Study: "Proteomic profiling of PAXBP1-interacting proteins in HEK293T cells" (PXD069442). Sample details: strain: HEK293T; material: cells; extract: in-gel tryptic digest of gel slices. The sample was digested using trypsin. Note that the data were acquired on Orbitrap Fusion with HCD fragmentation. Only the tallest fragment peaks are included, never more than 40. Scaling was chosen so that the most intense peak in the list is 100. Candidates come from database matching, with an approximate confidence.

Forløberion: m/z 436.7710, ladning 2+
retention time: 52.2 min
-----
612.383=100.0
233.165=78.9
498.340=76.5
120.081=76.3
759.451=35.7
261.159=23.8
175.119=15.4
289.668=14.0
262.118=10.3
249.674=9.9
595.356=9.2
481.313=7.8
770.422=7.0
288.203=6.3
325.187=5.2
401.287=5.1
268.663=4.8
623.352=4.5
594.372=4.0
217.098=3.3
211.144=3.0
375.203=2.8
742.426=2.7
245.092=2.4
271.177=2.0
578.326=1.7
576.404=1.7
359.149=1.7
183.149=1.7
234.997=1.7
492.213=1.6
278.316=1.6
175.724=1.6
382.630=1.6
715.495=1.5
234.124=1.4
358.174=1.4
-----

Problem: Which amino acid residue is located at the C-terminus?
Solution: Arginine (R)

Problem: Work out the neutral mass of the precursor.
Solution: The expression (m/z − 1.00728) × 2 evaluates to 871.527 Da.

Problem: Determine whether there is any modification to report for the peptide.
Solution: Nope.

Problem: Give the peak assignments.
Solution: 120.081 -> F immonium | 175.119 -> y1 | 183.149 -> int PL-CO | 211.144 -> int PL | 233.165 -> a2 | 234.124 -> int FN-CO | 249.674 -> y4^2 | 261.159 -> b2 | 262.118 -> int FN | 271.177 -> y2-NH3 | 288.203 -> y2 | 325.187 -> int NPL | 358.174 -> b3-NH3 | 375.203 -> b3 | 401.287 -> y3 | 481.313 -> y4-NH3 | 498.340 -> y4 | 595.356 -> y5-NH3 | 612.383 -> y5 | 742.426 -> y6-NH3 | 759.451 -> y6

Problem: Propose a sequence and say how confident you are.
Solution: LFNPLIR
Chance of being right: 99%

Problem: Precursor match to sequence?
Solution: Theoretical m/z = 436.7713, thus error = -0.6 ppm.